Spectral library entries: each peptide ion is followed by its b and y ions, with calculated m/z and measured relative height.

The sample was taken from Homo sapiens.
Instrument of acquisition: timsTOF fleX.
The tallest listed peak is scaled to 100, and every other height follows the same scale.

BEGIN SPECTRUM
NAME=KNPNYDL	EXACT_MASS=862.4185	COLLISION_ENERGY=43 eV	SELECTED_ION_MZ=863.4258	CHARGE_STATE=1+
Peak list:
ion at 410.192, 35 y3
ion at 454.241, 42 b4
ion at 617.304, 35 b5
ion at 621.288, 100 y5
ion at 732.331, 36 b6
ion at 735.331, 59 y6
END SPECTRUM

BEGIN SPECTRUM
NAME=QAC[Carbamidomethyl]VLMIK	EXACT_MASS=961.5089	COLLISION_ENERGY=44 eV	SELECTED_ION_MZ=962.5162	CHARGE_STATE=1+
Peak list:
ion at 391.237, 7 y3
ion at 459.202, 36 b4
ion at 504.321, 57 y4
ion at 572.286, 60 b5
ion at 703.327, 100 b6
ion at 763.420, 38 y6
ion at 816.411, 40 b7
ion at 834.458, 43 y7
END SPECTRUM

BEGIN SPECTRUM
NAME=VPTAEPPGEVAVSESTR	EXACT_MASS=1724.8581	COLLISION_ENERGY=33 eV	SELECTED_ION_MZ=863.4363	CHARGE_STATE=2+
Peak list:
ion at 498.256, 100 b5
ion at 579.273, 46 y5
ion at 595.309, 41 b6
ion at 749.379, 62 y7
ion at 848.447, 40 y8
ion at 1034.511, 46 y10
ion at 1228.617, 36 y12
END SPECTRUM

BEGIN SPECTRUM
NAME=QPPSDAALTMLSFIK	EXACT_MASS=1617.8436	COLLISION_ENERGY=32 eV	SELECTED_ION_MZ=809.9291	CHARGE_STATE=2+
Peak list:
ion at 494.297, 100 y4
ion at 607.381, 71 y5
ion at 738.422, 58 y6
ion at 839.470, 37 y7
ion at 952.554, 13 y8
ion at 1023.591, 79 y9
ion at 1094.628, 46 y10
ion at 1125.561, 63 b11
END SPECTRUM

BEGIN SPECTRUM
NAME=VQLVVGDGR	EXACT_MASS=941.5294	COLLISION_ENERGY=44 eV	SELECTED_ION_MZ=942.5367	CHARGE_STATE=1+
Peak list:
ion at 440.287, 100 b4
ion at 503.257, 52 y5
ion at 602.326, 34 y6
ion at 768.425, 65 b8
ion at 843.468, 55 y8
END SPECTRUM

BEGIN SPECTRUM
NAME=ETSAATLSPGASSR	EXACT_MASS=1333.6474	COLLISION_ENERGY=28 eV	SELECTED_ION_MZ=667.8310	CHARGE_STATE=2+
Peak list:
ion at 349.183, 14 y3
ion at 389.167, 33 b4
ion at 460.204, 56 b5
ion at 477.242, 29 y5
ion at 561.251, 41 b6
ion at 574.294, 100 y6
ion at 661.326, 89 y7
ion at 674.336, 28 b7
ion at 761.368, 62 b8
ion at 774.410, 48 y8
ion at 875.458, 43 y9
ion at 946.495, 48 y10
ion at 1017.532, 28 y11
ion at 1073.511, 26 b12
ion at 1104.564, 7 y12
END SPECTRUM

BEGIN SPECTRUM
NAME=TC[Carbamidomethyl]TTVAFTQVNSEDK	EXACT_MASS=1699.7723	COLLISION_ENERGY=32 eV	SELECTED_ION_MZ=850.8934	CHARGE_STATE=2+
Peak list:
ion at 478.214, 91 y4
ion at 563.249, 77 b5
ion at 592.257, 73 y5
ion at 634.286, 86 b6
ion at 691.326, 65 y6
ion at 781.355, 34 b7
ion at 819.384, 93 y7
ion at 882.403, 38 b8
ion at 920.432, 100 y8
ion at 1010.461, 69 b9
ion at 1067.500, 31 y9
ion at 1138.537, 95 y10
ion at 1237.606, 76 y11
ion at 1338.654, 15 y12
ion at 1439.701, 81 y13
END SPECTRUM

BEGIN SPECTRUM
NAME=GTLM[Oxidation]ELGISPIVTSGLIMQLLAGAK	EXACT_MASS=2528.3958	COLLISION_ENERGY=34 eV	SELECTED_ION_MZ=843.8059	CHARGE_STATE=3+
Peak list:
ion at 218.150, 55 y2
ion at 275.171, 38 y3
ion at 346.208, 58 y4
ion at 459.293, 52 y5
ion at 529.326, 52 y10²⁺
ion at 548.238, 24 b5
ion at 572.377, 38 y6
ion at 651.876, 47 y13²⁺
ion at 661.323, 49 b6
ion at 700.435, 74 y7
ion at 701.410, 57 y14²⁺
ion at 718.344, 77 b7
ion at 806.479, 32 y16²⁺
ion at 831.428, 31 b8
ion at 831.476, 39 y8
ion at 849.995, 45 y17²⁺
ion at 918.460, 32 b9
ion at 935.048, 100 y19²⁺
ion at 944.560, 47 y9
ion at 991.590, 29 y20²⁺
ion at 1056.111, 35 y21²⁺
ion at 1057.644, 26 y10
ion at 1114.665, 34 y11
ion at 1128.597, 67 b11
ion at 1201.697, 27 y12
ion at 1227.665, 11 b12
ion at 1302.745, 36 y13
ion at 1401.813, 8 y14
END SPECTRUM

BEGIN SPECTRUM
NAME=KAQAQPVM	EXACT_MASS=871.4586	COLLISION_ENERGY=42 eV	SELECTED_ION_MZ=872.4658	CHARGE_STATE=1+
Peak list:
ion at 346.180, 15 y3
ion at 399.235, 88 b4
ion at 527.294, 100 b5
ion at 624.346, 38 b6
ion at 673.334, 74 y6
ion at 723.415, 86 b7
ion at 744.371, 61 y7
END SPECTRUM

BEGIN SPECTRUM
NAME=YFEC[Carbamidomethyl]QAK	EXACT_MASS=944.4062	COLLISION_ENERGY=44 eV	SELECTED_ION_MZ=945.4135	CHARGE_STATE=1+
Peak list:
ion at 506.239, 59 y4
ion at 600.212, 100 b4
ion at 635.282, 55 y5
ion at 728.271, 61 b5
ion at 799.308, 54 b6
END SPECTRUM

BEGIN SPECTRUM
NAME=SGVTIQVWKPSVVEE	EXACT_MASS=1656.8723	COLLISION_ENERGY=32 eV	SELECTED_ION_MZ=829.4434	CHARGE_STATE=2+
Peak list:
ion at 277.103, 38 y2
ion at 376.171, 46 y3
ion at 458.261, 24 b5
ion at 475.240, 31 y4
ion at 562.272, 19 y5
ion at 586.320, 100 b6
ion at 659.325, 89 y6
ion at 685.388, 48 b7
ion at 787.420, 51 y7
ion at 871.467, 33 b8
ion at 973.499, 53 y8
ion at 999.562, 54 b9
ion at 1072.567, 33 y9
ion at 1183.647, 15 b11
ion at 1200.626, 41 y10
ion at 1282.715, 15 b12
ion at 1313.710, 6 y11
ion at 1381.784, 14 b13
ion at 1414.758, 19 y12
END SPECTRUM

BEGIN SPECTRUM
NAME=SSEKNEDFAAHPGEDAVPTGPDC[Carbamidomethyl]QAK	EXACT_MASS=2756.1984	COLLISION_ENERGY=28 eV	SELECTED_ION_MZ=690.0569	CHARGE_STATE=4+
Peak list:
ion at 487.224, 83 y9²⁺
ion at 506.239, 25 y4
ion at 536.758, 25 y10²⁺
ion at 685.802, 100 b13²⁺
ion at 718.319, 23 y6
ion at 750.323, 4 b14²⁺
ion at 771.349, 24 y15²⁺
ion at 775.340, 29 y7
ion at 790.321, 20 b7
ion at 807.837, 25 b15²⁺
ion at 843.356, 49 b16²⁺
ion at 876.388, 27 y8
ion at 892.890, 44 b17²⁺
ion at 973.441, 40 y9
ion at 991.940, 19 b19²⁺
ion at 1020.451, 20 b20²⁺
ion at 1216.523, 4 b11
END SPECTRUM

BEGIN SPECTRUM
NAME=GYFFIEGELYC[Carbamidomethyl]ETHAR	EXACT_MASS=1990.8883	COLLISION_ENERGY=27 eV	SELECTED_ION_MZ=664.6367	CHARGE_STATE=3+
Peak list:
ion at 246.156, 48 y2
ion at 368.160, 20 b3
ion at 383.215, 8 y3
ion at 484.263, 17 y4
ion at 515.229, 38 b4
ion at 613.305, 31 y5
ion at 618.277, 33 y10²⁺
ion at 628.313, 38 b5
ion at 682.799, 100 y11²⁺
ion at 739.341, 56 y12²⁺
ion at 757.356, 18 b6
ion at 773.336, 35 y6
ion at 812.875, 41 y13²⁺
ion at 814.377, 20 b7
ion at 886.409, 41 y14²⁺
ion at 936.399, 6 y7
ion at 1049.483, 9 y8
ion at 1056.504, 20 b9
ion at 1235.547, 10 y10
END SPECTRUM